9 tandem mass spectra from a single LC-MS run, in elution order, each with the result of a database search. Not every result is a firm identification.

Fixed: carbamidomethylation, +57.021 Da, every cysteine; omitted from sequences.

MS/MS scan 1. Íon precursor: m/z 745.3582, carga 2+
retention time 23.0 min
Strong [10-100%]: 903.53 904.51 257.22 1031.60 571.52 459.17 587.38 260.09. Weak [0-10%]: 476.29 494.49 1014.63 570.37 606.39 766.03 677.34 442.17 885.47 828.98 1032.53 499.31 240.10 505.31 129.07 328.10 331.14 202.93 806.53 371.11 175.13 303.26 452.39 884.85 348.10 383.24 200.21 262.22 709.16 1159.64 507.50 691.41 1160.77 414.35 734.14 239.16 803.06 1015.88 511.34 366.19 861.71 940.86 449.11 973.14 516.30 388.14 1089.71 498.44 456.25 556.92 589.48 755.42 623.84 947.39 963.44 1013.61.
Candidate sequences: none found

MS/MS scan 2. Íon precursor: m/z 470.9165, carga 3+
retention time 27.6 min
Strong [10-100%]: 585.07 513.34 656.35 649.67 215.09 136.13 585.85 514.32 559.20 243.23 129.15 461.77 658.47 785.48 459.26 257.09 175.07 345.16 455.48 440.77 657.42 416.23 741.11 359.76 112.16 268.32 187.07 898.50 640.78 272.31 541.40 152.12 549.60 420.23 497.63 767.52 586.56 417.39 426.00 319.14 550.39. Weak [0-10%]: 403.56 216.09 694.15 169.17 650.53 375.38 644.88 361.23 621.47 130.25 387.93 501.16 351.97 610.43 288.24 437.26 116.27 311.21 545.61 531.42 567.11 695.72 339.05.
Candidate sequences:
1) LEAPRDTDPAVAR | 0.99
Labelled peaks: 175.07 is y1 | 345.16 is y3 | 416.23 is y4 | 513.34 is y5 | 585.07 is y11^2+ | 649.67 is y12^2+ | 898.50 is b8 | 215.09 is a2 | 514.32 is y5 isotope

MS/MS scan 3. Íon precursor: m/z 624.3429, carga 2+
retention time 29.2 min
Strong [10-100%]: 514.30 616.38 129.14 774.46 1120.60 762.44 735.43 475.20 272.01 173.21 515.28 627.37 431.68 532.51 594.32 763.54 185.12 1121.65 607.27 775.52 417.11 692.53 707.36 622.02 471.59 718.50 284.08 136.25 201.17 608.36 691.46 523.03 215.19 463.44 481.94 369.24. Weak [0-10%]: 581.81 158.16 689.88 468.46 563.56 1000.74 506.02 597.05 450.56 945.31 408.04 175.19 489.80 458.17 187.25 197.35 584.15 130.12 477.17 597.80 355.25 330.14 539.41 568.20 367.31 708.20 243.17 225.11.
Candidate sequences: no confident match

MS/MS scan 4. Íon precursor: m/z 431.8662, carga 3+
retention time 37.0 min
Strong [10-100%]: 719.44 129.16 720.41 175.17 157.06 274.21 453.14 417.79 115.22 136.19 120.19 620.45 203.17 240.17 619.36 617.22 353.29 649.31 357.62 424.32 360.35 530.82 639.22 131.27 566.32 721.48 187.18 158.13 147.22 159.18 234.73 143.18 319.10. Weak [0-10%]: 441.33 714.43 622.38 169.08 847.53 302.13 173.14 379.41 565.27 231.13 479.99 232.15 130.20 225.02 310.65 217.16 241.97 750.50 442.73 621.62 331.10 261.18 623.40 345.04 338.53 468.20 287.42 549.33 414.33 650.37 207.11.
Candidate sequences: no reliable match

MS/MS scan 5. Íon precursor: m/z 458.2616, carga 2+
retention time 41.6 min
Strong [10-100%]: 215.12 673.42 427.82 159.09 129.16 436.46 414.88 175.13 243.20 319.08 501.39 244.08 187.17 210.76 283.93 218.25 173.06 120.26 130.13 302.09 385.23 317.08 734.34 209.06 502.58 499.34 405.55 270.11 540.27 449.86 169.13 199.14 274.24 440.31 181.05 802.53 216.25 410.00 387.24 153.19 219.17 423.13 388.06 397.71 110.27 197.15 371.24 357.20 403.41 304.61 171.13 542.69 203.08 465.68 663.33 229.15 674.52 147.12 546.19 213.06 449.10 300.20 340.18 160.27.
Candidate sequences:
1) LEGLDAVAK | 0.95
Labelled peaks: 147.12 is y1 | 218.25 is y2 | 317.08 is y3 | 673.42 is y7 | 802.53 is y8 | 243.20 is b2 | 300.20 is b3 | 129.16 is y1-H2O | 215.12 is a2 | 674.52 is y7 isotope

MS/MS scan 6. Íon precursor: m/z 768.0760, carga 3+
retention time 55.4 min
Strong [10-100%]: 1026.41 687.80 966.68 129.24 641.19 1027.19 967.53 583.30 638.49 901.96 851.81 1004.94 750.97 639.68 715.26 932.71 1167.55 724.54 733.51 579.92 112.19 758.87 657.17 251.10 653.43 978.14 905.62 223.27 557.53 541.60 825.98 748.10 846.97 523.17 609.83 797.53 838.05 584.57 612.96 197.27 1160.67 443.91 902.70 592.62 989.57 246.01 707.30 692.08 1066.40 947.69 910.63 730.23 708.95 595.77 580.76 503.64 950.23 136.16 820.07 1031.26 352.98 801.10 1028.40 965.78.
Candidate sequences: unknown

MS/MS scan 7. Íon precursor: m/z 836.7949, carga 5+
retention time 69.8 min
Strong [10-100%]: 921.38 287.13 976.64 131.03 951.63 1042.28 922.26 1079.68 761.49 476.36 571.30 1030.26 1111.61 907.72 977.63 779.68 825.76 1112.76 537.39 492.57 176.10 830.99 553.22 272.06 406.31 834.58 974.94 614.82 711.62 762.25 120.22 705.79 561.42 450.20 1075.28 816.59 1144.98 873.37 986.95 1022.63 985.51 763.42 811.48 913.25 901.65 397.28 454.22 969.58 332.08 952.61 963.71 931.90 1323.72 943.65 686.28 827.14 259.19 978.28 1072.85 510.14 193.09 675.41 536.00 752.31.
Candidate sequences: unassigned

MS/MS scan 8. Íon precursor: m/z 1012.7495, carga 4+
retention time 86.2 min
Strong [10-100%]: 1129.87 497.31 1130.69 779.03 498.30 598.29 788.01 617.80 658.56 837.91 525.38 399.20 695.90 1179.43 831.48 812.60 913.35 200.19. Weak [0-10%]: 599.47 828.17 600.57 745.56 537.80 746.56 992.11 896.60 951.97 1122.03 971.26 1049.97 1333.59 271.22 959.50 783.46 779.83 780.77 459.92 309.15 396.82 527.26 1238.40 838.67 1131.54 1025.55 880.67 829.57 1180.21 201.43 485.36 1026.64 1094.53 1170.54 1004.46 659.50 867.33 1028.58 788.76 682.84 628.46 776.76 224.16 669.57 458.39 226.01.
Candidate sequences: unidentified

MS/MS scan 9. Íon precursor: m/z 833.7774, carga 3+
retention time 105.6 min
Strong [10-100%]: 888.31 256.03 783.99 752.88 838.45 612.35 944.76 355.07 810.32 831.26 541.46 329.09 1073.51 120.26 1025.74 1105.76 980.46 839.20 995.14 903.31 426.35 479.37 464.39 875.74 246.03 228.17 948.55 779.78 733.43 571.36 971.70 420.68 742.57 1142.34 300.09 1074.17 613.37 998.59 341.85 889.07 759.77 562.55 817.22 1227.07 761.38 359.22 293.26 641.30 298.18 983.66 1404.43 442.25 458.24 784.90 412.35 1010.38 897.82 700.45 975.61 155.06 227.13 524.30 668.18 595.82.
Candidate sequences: unidentified

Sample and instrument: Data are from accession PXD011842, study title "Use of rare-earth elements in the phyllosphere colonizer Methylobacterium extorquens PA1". Derived from Methylorubrum extorquens PA1. Experimental condition: strain: PA1; material: bacterial cells. Digestion enzyme: trypsin. The spectra come from Orbitrap Fusion, and fragmentation was by HCD. MS2 resolution: low (0.5 m/z tolerance).